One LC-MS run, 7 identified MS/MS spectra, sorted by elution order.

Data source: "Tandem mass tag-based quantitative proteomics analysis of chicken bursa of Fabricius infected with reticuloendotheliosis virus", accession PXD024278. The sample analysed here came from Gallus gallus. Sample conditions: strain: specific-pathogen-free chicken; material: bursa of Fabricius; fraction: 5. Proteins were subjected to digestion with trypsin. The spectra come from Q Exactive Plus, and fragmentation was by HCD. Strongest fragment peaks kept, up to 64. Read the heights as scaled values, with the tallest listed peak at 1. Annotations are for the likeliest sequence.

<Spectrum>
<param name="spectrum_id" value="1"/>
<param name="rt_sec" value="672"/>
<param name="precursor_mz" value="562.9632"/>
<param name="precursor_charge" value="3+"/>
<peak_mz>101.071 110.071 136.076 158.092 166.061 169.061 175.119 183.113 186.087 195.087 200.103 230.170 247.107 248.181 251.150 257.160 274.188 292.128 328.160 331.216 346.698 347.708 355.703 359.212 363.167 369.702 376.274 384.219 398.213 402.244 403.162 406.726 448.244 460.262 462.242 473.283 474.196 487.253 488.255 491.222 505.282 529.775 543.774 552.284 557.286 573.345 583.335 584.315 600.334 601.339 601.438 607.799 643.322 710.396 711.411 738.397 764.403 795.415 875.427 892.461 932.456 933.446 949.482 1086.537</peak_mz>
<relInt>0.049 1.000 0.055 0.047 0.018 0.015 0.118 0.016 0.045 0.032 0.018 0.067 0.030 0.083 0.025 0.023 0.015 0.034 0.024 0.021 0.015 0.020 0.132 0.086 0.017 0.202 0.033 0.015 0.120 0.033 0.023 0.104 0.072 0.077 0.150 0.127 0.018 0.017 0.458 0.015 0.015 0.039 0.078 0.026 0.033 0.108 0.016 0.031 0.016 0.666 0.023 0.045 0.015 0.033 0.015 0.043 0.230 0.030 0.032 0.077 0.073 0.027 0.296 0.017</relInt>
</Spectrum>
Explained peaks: y1 = 175.119 | y2 = 274.188 | y3 = 402.244 | y4 = 473.283 | y6 = 764.403 | y7 = 892.461 | y8 = 949.482 | b1 = 359.212 | b2 = 488.255 | b3 = 601.339 | b4 = 738.397 | b4++ = 369.702 | b5 = 795.415 | b5++ = 398.213 | b6++ = 462.242 | b7 = 1086.537 | b7++ = 543.774 | b8++ = 607.799 | b9++ = 643.322 | y1-NH3 = 158.092 | y2-NH3 = 257.160 | y5-NH3 = 584.315 | y7-NH3 = 875.427 | y8-NH3 = 932.456 | a1 = 331.216 | a2 = 460.262 | a3 = 573.345 | precursor-NH3+++ = 557.286 | internal GQ = 186.087 | internal HG = 195.087 | internal QA = 200.103 | internal LH = 251.150 | internal QY = 292.128 | internal QAQ = 328.160 | internal YQA = 363.167 | internal QYQA = 491.222 | immonium Q = 101.071 | immonium H = 110.071 | immonium Y = 136.076 | whole tag = 230.170
Candidate peptides:
1. (tmt)-EELHGQYQAQVR, near certain, 99%
Error: -0.6 ppm
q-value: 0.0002

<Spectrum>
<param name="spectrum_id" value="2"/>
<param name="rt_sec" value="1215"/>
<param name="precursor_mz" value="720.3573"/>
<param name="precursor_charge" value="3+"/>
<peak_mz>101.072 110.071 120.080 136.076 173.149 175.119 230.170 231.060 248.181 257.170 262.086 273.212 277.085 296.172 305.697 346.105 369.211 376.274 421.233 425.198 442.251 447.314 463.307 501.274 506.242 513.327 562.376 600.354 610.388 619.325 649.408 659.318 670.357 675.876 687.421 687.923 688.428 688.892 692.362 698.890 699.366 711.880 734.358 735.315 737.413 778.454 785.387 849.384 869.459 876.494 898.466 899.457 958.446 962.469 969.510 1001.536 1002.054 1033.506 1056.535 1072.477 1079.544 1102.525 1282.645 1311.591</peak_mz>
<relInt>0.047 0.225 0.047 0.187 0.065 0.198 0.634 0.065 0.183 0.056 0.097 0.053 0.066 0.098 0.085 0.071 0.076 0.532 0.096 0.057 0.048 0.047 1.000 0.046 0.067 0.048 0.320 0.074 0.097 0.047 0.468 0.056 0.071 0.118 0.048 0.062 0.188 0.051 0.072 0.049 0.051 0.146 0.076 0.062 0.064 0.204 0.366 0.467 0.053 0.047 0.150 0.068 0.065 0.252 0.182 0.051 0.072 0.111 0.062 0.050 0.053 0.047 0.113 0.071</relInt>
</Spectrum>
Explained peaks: y1 = 376.274 | y2 = 463.307 | y3 = 562.376 | y4 = 649.408 | y5 = 778.454 | b2 = 506.242 | b3 = 619.325 | b4 = 734.358 | b5 = 849.384 | b6 = 962.469 | b7 = 1033.506 | b2-CH4SO = 442.251 | b4-CH4SO = 670.357 | b5-CH4SO = 785.387 | b6-CH4SO = 898.466 | b7-CH4SO = 969.510 | b8-CH4SO = 1056.535 | b8-H2O = 1102.525 | internal DD = 231.060 | internal NM(ox) = 262.086 | internal M(ox)E = 277.085 | whole tag = 230.170
Candidate peptides:
1. (tmt)-M(ox)EIDDLASNM(ox)ESVSK(tmt), near certain, 99%
Error: -1.8 ppm
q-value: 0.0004

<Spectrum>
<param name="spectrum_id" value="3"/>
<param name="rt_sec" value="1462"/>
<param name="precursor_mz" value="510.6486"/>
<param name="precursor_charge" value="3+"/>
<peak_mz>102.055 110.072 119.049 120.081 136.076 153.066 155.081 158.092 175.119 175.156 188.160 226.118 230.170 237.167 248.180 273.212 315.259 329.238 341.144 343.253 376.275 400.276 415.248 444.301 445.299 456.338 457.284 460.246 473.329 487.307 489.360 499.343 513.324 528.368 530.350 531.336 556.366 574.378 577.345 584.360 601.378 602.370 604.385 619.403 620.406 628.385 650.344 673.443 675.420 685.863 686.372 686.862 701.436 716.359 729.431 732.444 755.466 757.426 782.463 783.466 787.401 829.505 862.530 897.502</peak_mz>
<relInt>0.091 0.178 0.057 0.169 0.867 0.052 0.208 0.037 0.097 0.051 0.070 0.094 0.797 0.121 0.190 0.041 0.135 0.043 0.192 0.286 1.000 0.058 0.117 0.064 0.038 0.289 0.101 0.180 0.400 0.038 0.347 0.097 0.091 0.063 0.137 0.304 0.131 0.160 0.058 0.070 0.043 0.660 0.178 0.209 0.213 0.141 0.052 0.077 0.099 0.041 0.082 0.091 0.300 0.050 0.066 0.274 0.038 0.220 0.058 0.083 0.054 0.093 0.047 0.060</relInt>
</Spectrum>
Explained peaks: y1 = 376.275 | y2 = 489.360 | y3 = 604.385 | y4 = 675.420 | y5 = 732.444 | y6 = 829.505 | y6++ = 415.248 | b1 = 343.253 | b2 = 444.301 | b3 = 531.336 | b4 = 602.370 | b5 = 701.436 | b3-H2O = 513.324 | b4-H2O = 584.360 | a1 = 315.259 | a4 = 574.378 | a5 = 673.443 | internal PGA = 226.118 | internal PGAD = 341.144 | whole tag = 230.170
Candidate peptides:
1. (tmt)-LTSAVPGADIK(tmt), near certain, 99%
Error: +0.6 ppm
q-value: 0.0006

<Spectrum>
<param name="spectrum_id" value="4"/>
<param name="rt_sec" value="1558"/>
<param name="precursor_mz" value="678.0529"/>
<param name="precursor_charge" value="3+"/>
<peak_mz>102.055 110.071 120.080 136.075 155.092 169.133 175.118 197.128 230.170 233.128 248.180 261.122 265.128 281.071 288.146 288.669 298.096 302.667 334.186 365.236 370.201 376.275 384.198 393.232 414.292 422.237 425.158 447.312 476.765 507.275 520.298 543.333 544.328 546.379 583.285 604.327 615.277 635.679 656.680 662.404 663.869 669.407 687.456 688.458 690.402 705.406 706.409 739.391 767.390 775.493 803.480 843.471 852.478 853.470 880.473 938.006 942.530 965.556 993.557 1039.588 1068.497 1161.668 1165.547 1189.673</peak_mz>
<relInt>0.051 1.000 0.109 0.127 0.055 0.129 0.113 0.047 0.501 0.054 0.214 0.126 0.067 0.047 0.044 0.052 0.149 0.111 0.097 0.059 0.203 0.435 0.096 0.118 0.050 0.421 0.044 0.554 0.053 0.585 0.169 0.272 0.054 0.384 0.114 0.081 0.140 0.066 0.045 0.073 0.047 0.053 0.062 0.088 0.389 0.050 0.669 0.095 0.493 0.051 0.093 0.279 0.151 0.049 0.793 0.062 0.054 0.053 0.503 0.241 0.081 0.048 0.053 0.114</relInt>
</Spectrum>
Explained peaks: y1 = 376.275 | y2 = 447.312 | y3 = 546.379 | y4 = 706.409 | y5 = 843.471 | y5++ = 422.237 | y6 = 942.530 | y7 = 1039.588 | y7++ = 520.298 | b1 = 393.232 | b2 = 507.275 | b3 = 604.327 | b4 = 767.390 | b5 = 880.473 | b6 = 993.557 | b8 = 1189.673 | b9++ = 663.869 | a1 = 365.236 | a4 = 739.391 | a5 = 852.478 | a6 = 965.556 | internal PV-CO = 169.133 | internal PV = 197.128 | internal PY-CO = 233.128 | internal PY = 261.122 | internal HC(cam) = 298.096 | internal PVH = 334.186 | immonium H = 110.071 | immonium Y = 136.075 | whole tag = 230.170
Candidate peptides:
1. (tmt)-YNPYLIPVHC(cam)VAK(tmt), near certain, 99%
Error: -0.6 ppm
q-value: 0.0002

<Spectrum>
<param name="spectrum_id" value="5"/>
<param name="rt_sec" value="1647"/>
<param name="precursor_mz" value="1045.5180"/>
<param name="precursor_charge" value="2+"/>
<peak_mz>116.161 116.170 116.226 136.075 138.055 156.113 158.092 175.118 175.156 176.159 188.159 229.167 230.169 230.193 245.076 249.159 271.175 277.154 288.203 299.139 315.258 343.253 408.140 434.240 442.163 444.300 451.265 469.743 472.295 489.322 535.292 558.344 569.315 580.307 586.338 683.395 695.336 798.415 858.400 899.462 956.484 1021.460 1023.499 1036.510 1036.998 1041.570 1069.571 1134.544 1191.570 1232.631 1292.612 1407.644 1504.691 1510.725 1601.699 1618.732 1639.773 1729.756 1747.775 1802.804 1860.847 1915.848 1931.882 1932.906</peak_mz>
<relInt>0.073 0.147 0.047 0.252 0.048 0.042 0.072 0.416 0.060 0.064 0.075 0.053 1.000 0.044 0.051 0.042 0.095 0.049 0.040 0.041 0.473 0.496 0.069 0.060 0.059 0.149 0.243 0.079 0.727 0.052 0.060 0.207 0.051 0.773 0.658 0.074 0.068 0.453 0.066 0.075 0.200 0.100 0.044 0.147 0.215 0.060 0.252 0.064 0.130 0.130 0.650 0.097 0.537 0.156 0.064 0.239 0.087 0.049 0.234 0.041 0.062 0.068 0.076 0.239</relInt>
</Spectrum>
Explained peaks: y1 = 175.118 | y2 = 288.203 | y3 = 451.265 | y4 = 580.307 | y5 = 695.336 | y6 = 858.400 | y7 = 1021.460 | y8 = 1134.544 | y9 = 1191.570 | y10 = 1292.612 | y11 = 1407.644 | y12 = 1504.691 | y13 = 1618.732 | y14 = 1747.775 | b1 = 343.253 | b2 = 472.295 | b3 = 586.338 | b4 = 683.395 | b5 = 798.415 | b6 = 899.462 | b7 = 956.484 | b8 = 1069.571 | b9 = 1232.631 | b11 = 1510.725 | b12 = 1639.773 | y1-NH3 = 158.092 | y2-NH3 = 271.175 | y3-NH3 = 434.240 | y13-NH3 = 1601.699 | y14-H2O = 1729.756 | b3-NH3 = 569.315 | a1 = 315.258 | a2 = 444.300 | a3 = 558.344 | a8 = 1041.570 | precursor-H2O++ = 1036.510 | precursor-NH3++ = 1036.998 | internal DE = 245.076 | internal LY-CO = 249.159 | internal LY = 277.154 | internal YDE = 408.140 | internal YYD = 442.163 | immonium Y = 136.075 | whole tag = 230.169
Candidate peptides:
1. (tmt)-IENPDTGLYYDEYLR, near certain, 99%
Error: +0.4 ppm
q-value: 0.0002

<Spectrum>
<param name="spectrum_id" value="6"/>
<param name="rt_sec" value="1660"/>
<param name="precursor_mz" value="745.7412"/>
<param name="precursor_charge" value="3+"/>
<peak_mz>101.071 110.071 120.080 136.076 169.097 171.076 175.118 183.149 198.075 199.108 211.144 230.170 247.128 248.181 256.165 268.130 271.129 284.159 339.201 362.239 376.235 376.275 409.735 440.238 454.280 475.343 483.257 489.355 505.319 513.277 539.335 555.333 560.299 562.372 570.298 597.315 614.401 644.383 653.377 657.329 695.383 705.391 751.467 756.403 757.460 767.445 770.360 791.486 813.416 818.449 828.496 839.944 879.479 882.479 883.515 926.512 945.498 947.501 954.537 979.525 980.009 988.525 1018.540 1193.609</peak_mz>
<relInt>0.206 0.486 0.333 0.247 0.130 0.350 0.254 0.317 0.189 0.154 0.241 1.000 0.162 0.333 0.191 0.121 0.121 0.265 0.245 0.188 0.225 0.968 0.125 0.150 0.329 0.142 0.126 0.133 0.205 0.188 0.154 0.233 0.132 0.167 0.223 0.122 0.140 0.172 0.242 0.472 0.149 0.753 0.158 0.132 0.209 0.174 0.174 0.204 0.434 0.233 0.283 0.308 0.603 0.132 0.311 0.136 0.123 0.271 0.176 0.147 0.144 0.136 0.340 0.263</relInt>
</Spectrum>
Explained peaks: y1 = 376.275 | y2 = 539.335 | y3 = 653.377 | y5 = 879.479 | y5++ = 440.238 | b5 = 818.449 | b6 = 947.501 | b7 = 1018.540 | b7-CH4SO = 954.537 | internal PLQ = 339.201 | immonium Q = 101.071 | immonium Y = 136.076 | whole tag = 230.170
Candidate peptides:
1. (tmt)-M(ox)QSLLEAPLQPENYK(tmt), near certain, 99%
Error: -0.2 ppm
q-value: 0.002

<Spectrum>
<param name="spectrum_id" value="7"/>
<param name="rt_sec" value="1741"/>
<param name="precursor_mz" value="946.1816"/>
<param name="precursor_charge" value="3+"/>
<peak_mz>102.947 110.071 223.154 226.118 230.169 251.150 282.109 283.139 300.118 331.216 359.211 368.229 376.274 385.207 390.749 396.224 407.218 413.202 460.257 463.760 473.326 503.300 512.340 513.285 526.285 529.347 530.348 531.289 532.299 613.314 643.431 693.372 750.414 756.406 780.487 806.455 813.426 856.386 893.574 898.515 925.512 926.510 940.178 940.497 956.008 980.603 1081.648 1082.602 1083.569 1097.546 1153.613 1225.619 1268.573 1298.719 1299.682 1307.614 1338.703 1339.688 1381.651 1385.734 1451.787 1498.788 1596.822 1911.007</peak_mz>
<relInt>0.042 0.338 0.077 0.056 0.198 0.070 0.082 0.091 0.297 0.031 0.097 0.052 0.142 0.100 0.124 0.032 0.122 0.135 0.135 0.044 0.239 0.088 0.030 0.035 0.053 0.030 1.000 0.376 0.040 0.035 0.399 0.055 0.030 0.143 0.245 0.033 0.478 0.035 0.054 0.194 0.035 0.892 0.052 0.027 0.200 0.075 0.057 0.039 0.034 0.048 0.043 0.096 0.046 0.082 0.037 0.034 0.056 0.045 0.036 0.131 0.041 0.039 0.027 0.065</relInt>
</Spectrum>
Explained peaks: y1 = 376.274 | y2 = 473.326 | y3 = 530.348 | y4 = 643.431 | y5 = 780.487 | y5++ = 390.749 | y6 = 893.574 | y7 = 980.603 | y8 = 1081.648 | y11 = 1385.734 | y11++ = 693.372 | y13++ = 806.455 | y16 = 1911.007 | y16++ = 956.008 | y20++ = 1153.613 | b1 = 359.211 | b2 = 460.257 | b3 = 531.289 | b5 = 756.406 | b6 = 813.426 | b7 = 926.510 | b10 = 1225.619 | b11 = 1338.703 | b12 = 1451.787 | b19++ = 1097.546 | y3-H2O = 512.340 | b3-H2O = 513.285 | a1 = 331.216 | a3 = 503.300 | a7 = 898.515 | precursor-H2O+++ = 940.178 | precursor-NH3+++ = 940.497 | internal LH-CO = 223.154 | internal PQ = 226.118 | internal LH = 251.150 | internal PSD-H2O = 282.109 | internal PQG = 283.139 | internal PSD = 300.118 | internal PQGI = 396.224 | internal IPSD = 413.202 | internal PSDLL = 526.285 | internal PSDLLS = 613.314 | immonium H = 110.071 | whole tag = 230.169
Candidate peptides:
1. (tmt)-ETAPQGIPSDLLSGC(cam)TSLHIGPK(tmt), near certain, 99%
Error: +0.8 ppm
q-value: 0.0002